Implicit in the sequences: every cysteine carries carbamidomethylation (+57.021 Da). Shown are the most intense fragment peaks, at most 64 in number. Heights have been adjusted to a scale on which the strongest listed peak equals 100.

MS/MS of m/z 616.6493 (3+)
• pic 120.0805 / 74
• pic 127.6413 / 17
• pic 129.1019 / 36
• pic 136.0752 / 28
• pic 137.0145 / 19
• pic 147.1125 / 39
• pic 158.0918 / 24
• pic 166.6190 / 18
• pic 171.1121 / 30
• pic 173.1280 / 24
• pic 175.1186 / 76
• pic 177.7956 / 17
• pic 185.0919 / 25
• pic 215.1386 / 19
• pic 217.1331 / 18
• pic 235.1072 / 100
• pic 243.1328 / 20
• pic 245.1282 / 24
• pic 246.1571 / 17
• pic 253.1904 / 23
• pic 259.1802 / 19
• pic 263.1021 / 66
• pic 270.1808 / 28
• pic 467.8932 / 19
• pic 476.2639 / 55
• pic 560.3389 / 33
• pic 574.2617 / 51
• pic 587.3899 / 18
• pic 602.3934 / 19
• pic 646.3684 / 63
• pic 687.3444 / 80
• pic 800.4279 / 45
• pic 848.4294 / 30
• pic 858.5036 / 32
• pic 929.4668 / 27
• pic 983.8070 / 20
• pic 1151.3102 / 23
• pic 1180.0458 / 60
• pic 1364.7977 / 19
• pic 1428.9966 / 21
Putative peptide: [Delta:H(2)C(2)]-RFDEILEASDGIMVAR - fair
Observed mass: 1846.926 Da
Peaks accounted for:
m/z 175.1186: y1+ +R
m/z 246.1571: y2+ +A
m/z 476.2639: y4+ +MV
m/z 646.3684: y6+ +GI
m/z 848.4294: y8+ +SD
m/z 574.2617: b4+
m/z 687.3444: b5+ +I
m/z 800.4279: b6+ +L
m/z 929.4668: b7+ +E
m/z 158.0918: y1-NH3+
m/z 120.0805: F immonium

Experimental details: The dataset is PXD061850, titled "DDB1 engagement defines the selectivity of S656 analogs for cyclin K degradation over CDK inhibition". The specimen is from Homo sapiens. Sample conditions: strain: OCI-AML5; material: cells. Enzyme used for proteolysis: trypsin. Note that the data were acquired on Q Exactive HF with HCD fragmentation.